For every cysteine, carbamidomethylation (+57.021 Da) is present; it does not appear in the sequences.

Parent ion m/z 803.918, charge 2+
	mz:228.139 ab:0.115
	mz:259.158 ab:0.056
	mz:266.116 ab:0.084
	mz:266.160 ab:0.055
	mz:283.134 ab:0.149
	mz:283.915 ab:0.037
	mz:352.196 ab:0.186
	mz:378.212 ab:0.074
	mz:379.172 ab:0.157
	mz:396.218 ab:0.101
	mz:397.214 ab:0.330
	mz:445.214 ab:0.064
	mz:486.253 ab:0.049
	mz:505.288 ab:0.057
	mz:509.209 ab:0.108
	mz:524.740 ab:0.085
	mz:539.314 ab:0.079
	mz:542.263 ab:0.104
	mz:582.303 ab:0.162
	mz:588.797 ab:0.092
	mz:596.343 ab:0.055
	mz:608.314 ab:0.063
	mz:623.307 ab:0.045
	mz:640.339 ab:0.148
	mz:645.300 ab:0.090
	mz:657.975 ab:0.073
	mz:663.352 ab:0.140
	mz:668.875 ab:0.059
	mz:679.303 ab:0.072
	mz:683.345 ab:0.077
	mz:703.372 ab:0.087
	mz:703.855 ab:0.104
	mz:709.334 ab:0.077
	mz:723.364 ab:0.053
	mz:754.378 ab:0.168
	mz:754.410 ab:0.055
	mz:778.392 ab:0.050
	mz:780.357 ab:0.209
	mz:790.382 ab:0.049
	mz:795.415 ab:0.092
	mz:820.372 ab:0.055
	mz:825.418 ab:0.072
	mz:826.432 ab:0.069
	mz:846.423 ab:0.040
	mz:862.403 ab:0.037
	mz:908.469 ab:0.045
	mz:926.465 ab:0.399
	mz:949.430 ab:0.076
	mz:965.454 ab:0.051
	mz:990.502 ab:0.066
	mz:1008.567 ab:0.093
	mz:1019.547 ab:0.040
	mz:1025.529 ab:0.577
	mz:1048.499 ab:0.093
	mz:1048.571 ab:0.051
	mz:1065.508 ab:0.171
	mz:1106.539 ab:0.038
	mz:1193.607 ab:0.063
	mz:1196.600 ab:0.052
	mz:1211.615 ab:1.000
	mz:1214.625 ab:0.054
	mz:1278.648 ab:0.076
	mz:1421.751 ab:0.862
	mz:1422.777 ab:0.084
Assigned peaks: 1211.615 -> y10 | 1421.751 -> y12 | 1025.529 -> y9 | 926.465 -> y8 | 754.378 -> y6 | 582.303 -> b5 | 640.339 -> y5 | 663.352 -> b6-H2O | 509.209 -> int(NHQE) | 396.218 -> b4 | 795.415 -> precursor-NH3++ | 266.116 -> b3-NH3 | 378.212 -> b4-H2O | 825.418 -> y7 | 1193.607 -> y10-H2O | 486.253 -> y4-NH3 | 908.469 -> y8-H2O | 623.307 -> y5-NH3
Candidate: GQPIWVTANHQEVK [0.99]
Chemical formula: C72H111N21O21 | Bonds covered: 7 of 13 | From protein: Ectonucleotide pyrophosphatase/phosphodiesterase family member 1 (Enpp1, P06802) | Taxon: Mus musculus | Precursor neutral mass: 1605.821 Da | Order taken from the database: G1-Q2, P3-I4, H10-K14

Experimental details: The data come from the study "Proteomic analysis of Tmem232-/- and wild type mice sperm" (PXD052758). The analysed material came from Mus musculus. Experimental condition: material: sperm from caudal epididymis; time: 8 weeks old; multiplexed genotypes: Tmem232 knockout and wild type. Peptides were generated by digestion with trypsin. Mass spectrometer: timsTOF Pro. Processing: isotope clusters collapsed and converted to charge 1; other peaks left as measured.